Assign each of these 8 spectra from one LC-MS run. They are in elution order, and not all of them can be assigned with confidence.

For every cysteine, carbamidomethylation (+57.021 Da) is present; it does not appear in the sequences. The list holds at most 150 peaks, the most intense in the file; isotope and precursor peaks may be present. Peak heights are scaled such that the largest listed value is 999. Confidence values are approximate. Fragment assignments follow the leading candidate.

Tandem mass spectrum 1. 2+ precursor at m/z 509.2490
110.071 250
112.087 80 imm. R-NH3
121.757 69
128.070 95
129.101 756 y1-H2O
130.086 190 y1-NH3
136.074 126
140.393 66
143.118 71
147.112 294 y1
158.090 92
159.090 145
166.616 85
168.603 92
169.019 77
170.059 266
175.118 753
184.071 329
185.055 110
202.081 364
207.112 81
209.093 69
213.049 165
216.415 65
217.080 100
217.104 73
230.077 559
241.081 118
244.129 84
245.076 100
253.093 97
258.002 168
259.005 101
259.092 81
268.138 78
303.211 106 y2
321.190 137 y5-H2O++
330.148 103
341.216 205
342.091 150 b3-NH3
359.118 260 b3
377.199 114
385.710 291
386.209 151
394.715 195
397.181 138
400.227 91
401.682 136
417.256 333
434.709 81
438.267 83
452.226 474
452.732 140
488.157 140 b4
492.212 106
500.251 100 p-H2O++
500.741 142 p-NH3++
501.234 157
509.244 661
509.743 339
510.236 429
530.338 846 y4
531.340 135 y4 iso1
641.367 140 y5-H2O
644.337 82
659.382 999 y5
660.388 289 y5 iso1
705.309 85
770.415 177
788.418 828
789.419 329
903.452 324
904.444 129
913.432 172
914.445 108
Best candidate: DQDENIRK - 35%

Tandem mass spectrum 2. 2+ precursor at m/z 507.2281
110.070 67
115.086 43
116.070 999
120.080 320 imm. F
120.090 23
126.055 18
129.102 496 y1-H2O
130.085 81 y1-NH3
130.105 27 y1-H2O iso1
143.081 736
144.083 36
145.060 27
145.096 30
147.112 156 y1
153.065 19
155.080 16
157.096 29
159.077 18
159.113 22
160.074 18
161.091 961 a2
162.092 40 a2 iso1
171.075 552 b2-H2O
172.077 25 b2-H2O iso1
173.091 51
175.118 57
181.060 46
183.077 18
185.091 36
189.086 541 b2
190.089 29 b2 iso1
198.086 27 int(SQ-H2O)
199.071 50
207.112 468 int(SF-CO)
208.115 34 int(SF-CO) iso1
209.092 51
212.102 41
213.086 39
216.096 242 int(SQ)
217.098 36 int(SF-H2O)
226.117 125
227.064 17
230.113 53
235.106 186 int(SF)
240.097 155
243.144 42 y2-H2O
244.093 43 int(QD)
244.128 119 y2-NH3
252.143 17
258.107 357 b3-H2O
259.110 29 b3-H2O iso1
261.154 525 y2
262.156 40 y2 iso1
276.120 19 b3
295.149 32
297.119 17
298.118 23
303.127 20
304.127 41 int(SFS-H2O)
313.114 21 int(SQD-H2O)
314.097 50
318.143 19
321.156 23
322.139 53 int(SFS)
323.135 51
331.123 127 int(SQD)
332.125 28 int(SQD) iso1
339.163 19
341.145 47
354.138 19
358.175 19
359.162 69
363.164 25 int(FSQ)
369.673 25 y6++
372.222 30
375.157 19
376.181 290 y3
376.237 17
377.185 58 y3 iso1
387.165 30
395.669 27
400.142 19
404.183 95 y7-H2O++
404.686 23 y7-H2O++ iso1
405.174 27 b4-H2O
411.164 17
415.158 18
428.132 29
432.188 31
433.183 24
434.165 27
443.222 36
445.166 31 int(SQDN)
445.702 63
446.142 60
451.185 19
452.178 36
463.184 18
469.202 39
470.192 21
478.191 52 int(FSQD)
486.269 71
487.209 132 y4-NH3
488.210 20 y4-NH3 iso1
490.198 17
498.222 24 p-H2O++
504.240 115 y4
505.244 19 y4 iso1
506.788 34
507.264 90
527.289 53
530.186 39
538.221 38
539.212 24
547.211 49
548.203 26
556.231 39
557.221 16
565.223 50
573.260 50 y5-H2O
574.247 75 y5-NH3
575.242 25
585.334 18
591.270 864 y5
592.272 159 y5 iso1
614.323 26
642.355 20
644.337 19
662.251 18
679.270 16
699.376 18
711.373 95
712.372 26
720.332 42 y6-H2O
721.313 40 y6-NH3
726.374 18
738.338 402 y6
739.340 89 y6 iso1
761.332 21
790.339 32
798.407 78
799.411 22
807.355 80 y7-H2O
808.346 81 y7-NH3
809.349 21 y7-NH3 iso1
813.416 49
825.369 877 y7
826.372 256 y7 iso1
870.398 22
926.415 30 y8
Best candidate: STSFSQDNK - 99%
Another precursor seems to contribute: EAGGGGVGGPGAK (2+), giving y4 372.222, y7 585.334, y8 642.355, y9 699.376, y11 813.416

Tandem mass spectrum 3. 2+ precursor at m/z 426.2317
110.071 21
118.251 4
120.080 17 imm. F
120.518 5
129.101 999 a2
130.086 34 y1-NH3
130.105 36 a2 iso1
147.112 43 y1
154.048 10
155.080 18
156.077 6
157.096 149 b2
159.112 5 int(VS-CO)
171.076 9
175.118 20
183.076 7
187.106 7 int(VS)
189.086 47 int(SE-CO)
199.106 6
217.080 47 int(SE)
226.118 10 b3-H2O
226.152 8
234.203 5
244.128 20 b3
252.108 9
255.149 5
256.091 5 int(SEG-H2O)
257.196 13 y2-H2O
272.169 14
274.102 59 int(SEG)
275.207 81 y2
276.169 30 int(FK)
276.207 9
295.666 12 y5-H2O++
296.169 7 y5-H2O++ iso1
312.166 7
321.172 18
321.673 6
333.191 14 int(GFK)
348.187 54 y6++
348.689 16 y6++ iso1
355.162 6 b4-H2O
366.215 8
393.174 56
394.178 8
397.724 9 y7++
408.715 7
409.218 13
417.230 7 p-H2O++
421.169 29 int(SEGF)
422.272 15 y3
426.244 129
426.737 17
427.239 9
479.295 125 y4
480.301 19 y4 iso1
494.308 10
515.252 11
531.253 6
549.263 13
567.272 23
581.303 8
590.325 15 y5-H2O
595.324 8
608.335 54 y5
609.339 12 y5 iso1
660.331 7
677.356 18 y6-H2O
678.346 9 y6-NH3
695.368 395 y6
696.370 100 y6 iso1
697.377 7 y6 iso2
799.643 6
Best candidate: GVSEGFKK - 99%

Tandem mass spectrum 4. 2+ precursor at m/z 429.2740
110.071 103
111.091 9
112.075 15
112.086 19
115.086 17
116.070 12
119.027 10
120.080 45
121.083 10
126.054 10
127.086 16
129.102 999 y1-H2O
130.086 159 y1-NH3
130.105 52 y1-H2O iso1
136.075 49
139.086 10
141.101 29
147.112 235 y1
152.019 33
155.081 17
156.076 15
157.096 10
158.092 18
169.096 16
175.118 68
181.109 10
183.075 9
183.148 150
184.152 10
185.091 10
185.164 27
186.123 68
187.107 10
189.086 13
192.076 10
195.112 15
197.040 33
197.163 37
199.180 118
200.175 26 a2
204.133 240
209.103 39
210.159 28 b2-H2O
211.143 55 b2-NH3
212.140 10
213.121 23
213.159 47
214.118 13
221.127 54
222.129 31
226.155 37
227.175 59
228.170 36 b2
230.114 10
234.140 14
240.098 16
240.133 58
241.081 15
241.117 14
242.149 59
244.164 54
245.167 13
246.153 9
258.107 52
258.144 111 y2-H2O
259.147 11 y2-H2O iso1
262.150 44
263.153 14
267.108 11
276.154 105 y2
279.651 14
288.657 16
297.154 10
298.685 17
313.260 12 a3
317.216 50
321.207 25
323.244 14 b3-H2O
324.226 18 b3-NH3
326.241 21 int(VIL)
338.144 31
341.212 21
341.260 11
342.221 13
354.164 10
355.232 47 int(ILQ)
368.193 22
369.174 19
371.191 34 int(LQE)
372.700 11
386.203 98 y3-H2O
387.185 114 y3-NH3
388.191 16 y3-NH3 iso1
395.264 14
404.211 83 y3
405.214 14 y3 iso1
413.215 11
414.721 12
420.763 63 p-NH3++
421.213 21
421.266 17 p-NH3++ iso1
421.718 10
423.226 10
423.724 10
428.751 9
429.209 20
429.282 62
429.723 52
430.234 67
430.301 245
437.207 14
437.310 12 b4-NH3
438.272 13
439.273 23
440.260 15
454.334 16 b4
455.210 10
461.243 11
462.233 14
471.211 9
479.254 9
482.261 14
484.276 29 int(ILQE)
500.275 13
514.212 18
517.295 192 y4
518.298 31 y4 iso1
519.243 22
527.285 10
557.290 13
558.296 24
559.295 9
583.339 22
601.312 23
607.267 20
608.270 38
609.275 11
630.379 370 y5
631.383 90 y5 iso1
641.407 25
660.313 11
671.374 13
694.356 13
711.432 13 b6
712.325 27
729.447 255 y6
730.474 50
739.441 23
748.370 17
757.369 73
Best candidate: KVILQEK - 50%; or KVLIQEK - 50%
The I/L forms fit the peaks equally well.

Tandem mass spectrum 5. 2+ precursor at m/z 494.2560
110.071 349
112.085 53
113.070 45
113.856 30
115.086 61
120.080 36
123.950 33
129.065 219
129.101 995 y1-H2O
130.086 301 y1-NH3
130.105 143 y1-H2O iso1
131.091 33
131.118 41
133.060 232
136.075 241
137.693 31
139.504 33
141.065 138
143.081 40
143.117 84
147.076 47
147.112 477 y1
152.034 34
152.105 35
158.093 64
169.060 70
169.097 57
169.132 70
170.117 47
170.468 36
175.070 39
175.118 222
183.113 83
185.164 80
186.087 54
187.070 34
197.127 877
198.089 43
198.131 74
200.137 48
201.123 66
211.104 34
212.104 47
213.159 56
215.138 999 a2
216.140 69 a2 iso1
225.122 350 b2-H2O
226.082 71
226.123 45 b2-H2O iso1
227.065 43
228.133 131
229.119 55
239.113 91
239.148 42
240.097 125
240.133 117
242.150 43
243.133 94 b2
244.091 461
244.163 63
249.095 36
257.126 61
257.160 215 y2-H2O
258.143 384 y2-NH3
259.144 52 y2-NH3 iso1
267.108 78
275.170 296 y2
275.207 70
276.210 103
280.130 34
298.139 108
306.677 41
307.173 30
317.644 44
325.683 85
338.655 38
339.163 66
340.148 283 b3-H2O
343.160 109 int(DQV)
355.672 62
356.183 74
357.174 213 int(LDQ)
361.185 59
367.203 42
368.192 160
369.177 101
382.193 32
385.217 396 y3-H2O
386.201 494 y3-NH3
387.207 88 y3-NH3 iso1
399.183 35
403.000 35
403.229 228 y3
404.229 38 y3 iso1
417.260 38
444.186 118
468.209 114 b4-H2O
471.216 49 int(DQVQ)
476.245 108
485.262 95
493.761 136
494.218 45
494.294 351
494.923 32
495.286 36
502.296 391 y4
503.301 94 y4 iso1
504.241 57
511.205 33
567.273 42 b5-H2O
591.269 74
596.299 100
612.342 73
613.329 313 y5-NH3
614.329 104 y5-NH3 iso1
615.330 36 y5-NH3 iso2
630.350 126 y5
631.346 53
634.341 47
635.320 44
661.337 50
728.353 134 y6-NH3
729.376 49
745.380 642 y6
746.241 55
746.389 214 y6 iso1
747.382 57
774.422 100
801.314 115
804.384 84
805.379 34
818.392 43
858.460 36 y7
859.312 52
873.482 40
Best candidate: ELDQVQQK - 98%

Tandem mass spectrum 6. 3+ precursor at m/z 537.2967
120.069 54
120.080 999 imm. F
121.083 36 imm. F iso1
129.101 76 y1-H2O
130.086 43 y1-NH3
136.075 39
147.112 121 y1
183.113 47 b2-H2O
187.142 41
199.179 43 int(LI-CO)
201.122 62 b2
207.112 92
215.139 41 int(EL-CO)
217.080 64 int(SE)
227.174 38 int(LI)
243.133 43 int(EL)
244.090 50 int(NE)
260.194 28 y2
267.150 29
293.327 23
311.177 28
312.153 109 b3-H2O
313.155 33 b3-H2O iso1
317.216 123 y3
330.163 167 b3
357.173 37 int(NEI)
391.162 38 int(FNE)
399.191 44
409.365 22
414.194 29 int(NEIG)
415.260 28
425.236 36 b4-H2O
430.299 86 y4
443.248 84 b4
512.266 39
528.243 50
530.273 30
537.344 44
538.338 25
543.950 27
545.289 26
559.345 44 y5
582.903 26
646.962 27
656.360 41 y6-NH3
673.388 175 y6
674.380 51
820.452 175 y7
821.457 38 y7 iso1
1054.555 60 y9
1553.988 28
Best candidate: LSELISFFNEIGIK - 99%

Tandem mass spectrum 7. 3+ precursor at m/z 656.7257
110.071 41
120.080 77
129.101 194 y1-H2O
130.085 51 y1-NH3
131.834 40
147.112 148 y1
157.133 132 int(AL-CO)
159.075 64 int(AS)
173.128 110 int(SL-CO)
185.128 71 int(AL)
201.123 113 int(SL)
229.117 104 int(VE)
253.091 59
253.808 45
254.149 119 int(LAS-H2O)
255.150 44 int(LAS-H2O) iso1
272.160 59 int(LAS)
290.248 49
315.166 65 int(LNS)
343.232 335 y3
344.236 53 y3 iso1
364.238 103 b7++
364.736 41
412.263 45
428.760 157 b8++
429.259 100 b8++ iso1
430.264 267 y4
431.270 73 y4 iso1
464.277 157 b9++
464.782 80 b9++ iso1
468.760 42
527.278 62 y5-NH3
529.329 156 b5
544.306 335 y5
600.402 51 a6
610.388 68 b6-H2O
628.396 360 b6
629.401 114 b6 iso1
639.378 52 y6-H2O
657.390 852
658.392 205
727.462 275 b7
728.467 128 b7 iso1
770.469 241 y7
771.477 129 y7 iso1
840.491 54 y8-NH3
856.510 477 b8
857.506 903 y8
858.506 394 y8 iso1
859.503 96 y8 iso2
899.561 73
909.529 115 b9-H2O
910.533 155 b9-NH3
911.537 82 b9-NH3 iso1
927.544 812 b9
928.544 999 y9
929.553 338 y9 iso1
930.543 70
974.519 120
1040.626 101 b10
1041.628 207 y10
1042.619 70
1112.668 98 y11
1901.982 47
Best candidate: KSLSIVVEALASLLNSPVK - 99%

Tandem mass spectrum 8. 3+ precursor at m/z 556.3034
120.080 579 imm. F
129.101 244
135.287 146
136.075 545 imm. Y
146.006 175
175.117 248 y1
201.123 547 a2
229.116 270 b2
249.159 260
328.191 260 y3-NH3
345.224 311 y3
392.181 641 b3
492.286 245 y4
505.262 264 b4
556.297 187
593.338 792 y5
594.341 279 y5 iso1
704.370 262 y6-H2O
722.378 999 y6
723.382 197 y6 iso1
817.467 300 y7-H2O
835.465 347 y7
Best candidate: IDYLVDILETFGIR - 99%

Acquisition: Enzymatic digestion was performed using trypsin. The instrument was Orbitrap Exploris 480, and the fragmentation method was HCD.